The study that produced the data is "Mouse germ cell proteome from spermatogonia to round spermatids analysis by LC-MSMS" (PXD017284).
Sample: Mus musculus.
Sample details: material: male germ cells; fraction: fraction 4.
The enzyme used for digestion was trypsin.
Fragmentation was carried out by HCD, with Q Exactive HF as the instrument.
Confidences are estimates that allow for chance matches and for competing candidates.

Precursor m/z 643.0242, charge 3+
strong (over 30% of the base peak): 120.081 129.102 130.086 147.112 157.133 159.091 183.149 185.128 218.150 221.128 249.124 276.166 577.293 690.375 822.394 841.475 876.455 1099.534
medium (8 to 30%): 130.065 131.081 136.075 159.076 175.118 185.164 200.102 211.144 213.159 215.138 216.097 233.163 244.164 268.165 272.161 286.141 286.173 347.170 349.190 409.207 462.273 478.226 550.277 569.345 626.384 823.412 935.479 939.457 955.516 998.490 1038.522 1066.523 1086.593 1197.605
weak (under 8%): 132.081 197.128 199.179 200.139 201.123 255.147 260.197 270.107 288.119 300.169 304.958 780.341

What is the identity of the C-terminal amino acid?
R, arginine.

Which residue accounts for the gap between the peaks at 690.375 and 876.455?
The residue mass of tryptophan (W) is 186.079, which matches the gap of 186.080.

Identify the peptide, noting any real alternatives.
#1 KIVEGVSQPIWLVSDTR (99%)

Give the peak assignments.
y1 at 175.118 | y2 at 276.166 | y4 at 478.226 | y5 at 577.293 | y6 at 690.375 | y7 at 876.455 | y9 at 1086.593 | b6 at 626.384 | b8 at 841.475 | internal VEG at 286.141 | Imm-W at 159.091

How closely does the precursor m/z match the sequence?
The error is -3.5 ppm, given a calculated m/z of 643.0264.